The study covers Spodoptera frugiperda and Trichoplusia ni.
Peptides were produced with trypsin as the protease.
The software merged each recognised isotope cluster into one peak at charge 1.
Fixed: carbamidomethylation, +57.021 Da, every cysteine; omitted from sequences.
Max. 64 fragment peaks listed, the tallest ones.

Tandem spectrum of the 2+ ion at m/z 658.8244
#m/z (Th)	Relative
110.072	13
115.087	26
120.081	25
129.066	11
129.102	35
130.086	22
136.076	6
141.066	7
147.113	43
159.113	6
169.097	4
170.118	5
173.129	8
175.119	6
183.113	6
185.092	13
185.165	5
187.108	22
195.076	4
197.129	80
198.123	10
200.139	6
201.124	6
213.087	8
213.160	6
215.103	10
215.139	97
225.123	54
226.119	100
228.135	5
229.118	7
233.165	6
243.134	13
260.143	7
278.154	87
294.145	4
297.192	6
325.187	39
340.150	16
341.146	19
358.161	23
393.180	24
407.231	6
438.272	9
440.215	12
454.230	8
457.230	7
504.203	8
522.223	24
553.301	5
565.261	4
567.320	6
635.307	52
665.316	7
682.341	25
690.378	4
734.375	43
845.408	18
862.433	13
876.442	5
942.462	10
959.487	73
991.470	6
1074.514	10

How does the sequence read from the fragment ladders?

The precursor m/z of 658.8244 at charge 2+ translates to a neutral mass of 1315.634 Da.

y series, C-terminal end first, starting from the mass of water plus a proton (19.018):
y1 147.113: +128.095 = K
y2 278.154: +131.041 = M
y3 393.180: +115.026 = D
y4 522.223: +129.043 = E
y5 635.307: +113.084 = L/I
y6 734.375: +99.068 = V
y7 862.433: +128.058 = Q
y8 959.487: +97.054 = P
y9 1074.514: +115.027 = D
Last y -> MH+ (whole peptide): 242.13 = perhaps E + L/I, or K + N (order unknown)

Take a proton (1.007) as the start and read the b series from the N-terminus:
b2 243.134: +242.127 = perhaps E + L/I, or K + N (order unknown)
b3 358.161: +115.027 = D
b 682.341: +324.180 = a stretch that the mass alone does not identify

Reading, N- to C-terminus: {242.127}DPQVLEDMK (unresolved stretches are given as masses). Any L could be I.

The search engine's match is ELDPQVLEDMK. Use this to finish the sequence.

242.127 Da is EL, whose residues add up to 242.127.
Whole peptide: calculated 1315.633 Da, measured 1315.634.

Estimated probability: 99%
Fragment ions:
129.102: y1-H2O
130.086: y1-NH3
147.113: y1
185.092: internal-DP-CO
185.165: internal-VL-CO
198.123: internal-PQ-CO
200.139: internal-QV-CO
201.124: internal-LD-CO
213.087: internal-DP
213.160: internal-VL
215.139: a2
225.123: b2-H2O
226.119: internal-PQ
228.135: internal-QV
229.118: internal-LD
243.134: b2
260.143: y2-H2O
278.154: y2
325.187: internal-PQV
340.150: b3-H2O
341.146: internal-DPQ
358.161: b3
393.180: y3
438.272: internal-PQVL
440.215: internal-DPQV
454.230: internal-LDPQ
457.230: internal-VLED
522.223: y4
565.261: b5-H2O
635.307: y5
665.316: b6-NH3
682.341: b6
734.375: y6
845.408: y7-NH3
862.433: y7
942.462: y8-NH3
959.487: y8
1074.514: y9